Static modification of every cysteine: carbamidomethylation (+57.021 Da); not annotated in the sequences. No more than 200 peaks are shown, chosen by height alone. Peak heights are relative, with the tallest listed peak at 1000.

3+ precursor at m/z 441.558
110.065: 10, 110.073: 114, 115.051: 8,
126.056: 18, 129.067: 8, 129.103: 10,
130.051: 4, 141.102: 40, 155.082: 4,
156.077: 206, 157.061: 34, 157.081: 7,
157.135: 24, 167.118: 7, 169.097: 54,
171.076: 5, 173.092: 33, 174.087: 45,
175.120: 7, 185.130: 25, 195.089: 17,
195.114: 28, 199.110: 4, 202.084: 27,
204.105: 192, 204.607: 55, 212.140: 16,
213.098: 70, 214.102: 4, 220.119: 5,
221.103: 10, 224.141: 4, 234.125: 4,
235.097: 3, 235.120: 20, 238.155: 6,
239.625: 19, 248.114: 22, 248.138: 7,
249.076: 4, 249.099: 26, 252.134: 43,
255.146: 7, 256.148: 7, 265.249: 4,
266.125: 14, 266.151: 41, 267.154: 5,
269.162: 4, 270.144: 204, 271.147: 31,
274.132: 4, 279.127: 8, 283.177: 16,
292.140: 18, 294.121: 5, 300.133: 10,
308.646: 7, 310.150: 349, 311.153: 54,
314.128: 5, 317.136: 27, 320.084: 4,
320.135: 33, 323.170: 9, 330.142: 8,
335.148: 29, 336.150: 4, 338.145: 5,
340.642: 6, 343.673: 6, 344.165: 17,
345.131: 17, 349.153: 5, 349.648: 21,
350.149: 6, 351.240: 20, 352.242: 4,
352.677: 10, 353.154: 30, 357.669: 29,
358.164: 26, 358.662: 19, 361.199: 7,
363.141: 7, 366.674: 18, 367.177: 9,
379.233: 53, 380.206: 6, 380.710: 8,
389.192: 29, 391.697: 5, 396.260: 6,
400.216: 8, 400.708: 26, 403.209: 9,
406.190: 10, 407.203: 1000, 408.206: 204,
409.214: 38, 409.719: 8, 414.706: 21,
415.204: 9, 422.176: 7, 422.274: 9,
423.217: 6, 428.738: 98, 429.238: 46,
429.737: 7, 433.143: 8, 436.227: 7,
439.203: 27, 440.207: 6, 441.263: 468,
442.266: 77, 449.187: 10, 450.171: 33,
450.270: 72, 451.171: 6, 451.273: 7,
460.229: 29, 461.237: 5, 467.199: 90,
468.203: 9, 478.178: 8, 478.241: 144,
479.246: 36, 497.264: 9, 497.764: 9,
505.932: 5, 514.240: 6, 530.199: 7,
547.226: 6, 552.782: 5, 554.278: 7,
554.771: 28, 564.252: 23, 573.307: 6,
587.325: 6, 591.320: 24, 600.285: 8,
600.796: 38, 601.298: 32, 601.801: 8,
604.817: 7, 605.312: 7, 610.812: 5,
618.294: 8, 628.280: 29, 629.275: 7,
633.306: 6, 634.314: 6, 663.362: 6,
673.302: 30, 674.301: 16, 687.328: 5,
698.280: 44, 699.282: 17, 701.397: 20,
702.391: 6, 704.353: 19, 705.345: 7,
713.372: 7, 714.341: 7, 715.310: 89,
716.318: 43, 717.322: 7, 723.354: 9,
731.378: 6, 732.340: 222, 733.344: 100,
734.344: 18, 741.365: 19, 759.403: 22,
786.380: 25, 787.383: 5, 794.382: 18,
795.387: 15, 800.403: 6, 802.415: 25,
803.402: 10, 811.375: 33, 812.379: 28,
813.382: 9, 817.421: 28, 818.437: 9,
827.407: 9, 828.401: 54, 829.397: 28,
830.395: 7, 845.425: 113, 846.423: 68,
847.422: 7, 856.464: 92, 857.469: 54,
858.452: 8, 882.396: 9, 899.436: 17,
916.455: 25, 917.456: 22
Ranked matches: {"NSQHPPALAPPGH": "99%"}
Calculated mass: 1321.6527 Da | Bond coverage: 11 of 12 | Taxon: Homo sapiens | Neutral mass: 1321.652 Da
Peak identities:
110.073 Imm-H
141.102 int PA-CO
155.082 int PG
156.077 y1
157.081 y1 iso1
157.135 int AL-CO
167.118 int PP-CO
169.097 int PA
174.087 a2
185.130 int AL
195.089 y2-H2O
195.114 int PP
202.084 b2
204.105 y4++
204.607 y4++ iso1
213.098 y2
214.102 y2 iso1
235.120 int HP
239.625 y5++
252.134 int PPG
266.125 int QH
266.151 int PPA
267.154 int PPA iso1
292.140 y3-H2O
310.150 y3
311.153 y3 iso1
323.170 int APPG
330.142 b3
335.148 int SQH-H2O
336.150 int SQH-H2O iso1
353.154 int SQH
357.669 b7-H2O++
358.164 b7-NH3++
358.662 b7-NH3++ iso1
366.674 b7++
367.177 b7++ iso1
379.233 int PPAL
380.206 y8++
389.192 y4-H2O
403.209 int HPPA
407.203 y4
408.206 y4 iso1
414.706 b8-NH3++
415.204 b8-NH3++ iso1
423.217 b8++
428.738 y9++
429.238 y9++ iso1
429.737 y9++ iso2
439.203 a4
440.207 a4 iso1
449.187 b4-H2O
450.171 b4-NH3
450.270 int PPALA
451.171 b4-NH3 iso1
451.273 int PPALA iso1
460.229 int QHPP
467.199 b4
468.203 b4 iso1
478.241 y5
479.246 y5 iso1
497.264 y10++
497.764 y10++ iso1
547.226 b5-NH3
552.782 y11-NH3++
564.252 b5
591.320 y6
604.817 y12++
715.310 b7-NH3
716.318 b7-NH3 iso1
717.322 b7-NH3 iso2
732.340 b7
733.344 b7 iso1
734.344 b7 iso2
827.407 b8-H2O
828.401 b8-NH3
829.397 b8-NH3 iso1
830.395 b8-NH3 iso2
845.425 b8
846.423 b8 iso1
847.422 b8 iso2
856.464 y9
857.469 y9 iso1
899.436 b9-NH3
916.455 b9
917.456 b9 iso1

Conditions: The sample is from Homo sapiens. Frag. method: HCD.